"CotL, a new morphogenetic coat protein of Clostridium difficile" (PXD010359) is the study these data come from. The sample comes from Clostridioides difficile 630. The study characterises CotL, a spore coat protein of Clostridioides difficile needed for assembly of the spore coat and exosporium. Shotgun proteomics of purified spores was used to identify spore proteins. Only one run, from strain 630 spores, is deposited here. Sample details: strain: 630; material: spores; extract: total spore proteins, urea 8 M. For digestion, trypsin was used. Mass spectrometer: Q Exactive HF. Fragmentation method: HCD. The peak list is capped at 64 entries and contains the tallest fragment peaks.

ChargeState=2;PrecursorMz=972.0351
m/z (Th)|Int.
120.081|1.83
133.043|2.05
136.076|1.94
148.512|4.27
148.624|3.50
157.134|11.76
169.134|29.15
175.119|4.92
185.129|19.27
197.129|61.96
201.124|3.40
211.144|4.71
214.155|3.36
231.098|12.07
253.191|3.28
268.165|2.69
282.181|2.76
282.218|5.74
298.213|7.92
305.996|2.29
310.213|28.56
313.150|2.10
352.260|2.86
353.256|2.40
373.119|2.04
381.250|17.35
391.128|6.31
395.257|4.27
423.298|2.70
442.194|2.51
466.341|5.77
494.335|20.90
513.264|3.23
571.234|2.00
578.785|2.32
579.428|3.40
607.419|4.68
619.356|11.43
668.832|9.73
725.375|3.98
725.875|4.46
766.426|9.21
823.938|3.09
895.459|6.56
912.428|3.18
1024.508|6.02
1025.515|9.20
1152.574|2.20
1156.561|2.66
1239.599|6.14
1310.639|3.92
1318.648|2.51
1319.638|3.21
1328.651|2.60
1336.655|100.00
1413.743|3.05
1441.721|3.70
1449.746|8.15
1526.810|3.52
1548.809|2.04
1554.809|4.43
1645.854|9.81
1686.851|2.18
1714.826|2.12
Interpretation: ALLPVIPSQEEFPYAIR
Estimated probability: 0.99
Chemical formula: C92H143N21O25
Precursor mass error: -0.4 ppm
Bonds covered: 11 of 16
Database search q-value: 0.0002
Taxon: Clostridioides difficile
Observed mass: 1942.056 Da
Peak labels:
- 120.081: imm. F
- 136.076: imm. Y
- 157.134: a2
- 169.134: PV-CO internal
- 175.119: y1
- 185.129: b2
- 197.129: PV internal
- 211.144: LP internal
- 298.213: b3
- 310.213: LPV internal
- 313.150: PSQ internal
- 423.298: LLPV internal
- 442.194: PSQE internal
- 466.341: a5
- 494.335: b5
- 571.234: PSQEE internal
- 579.428: a6
- 607.419: b6
- 619.356: y5
- 668.832: y11^2
- 725.375: y12^2
- 725.875: y12^2 isotope
- 766.426: y6
- 1024.508: y8
- 1152.574: y9
- 1239.599: y10
- 1318.648: y11-H2O
- 1319.638: y11-NH3
- 1336.655: y11
- 1449.746: y12
- 1548.809: y13
- 1645.854: y14